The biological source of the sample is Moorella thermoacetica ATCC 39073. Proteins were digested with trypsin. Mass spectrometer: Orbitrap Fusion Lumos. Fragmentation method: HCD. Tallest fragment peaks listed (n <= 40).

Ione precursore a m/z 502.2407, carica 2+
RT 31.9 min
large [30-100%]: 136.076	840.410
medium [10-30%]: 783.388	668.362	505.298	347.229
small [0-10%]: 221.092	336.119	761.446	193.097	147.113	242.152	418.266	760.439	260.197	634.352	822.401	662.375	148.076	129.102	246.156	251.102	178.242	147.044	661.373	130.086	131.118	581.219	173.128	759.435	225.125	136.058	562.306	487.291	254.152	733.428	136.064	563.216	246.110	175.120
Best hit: YGDYSASLK
ID confidence: firm, 99%
Modified residues: none
Elemental formula: C45H66N10O16
Calculated monoisotopic mass: 1002.4658 Da
Intensity explained: 81%
Bond coverage: 8 of 8
Source protein: Copper amine oxidase-like protein (Moth_2343, Q2RG10)
Position in protein: 317-325
Taxon: Moorella thermoacetica
Precursor neutral mass: 1002.467 Da
Termini: one end was not made by the enzyme
Peaks accounted for:
- 129.10: y1-H2O
- 130.09: y1-NH3
- 136.08: Imm-Y
- 147.11: y1
- 193.10: a2
- 221.09: b2
- 246.11: internal SAS
- 251.10: internal YS
- 260.20: y2
- 336.12: b3
- 347.23: y3
- 418.27: y4
- 487.29: y5-H2O
- 505.30: y5
- 668.36: y6
- 783.39: y7
- 822.40: y8-H2O
- 840.41: y8